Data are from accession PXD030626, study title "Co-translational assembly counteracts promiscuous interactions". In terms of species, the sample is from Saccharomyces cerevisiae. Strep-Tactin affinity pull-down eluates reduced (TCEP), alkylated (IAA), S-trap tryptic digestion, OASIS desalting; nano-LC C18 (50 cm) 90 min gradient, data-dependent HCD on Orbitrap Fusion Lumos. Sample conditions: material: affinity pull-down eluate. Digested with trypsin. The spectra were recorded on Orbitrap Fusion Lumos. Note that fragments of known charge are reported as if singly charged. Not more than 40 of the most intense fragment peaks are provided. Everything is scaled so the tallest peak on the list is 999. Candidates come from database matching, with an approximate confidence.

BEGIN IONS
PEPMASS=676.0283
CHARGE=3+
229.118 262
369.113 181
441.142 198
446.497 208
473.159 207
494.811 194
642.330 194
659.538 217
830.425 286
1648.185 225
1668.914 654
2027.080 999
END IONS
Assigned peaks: y7 at 830.425 | y14 at 1668.914 | b2 at 229.118
Hits:
* VEEPVKKEEKPVQTEEK	60%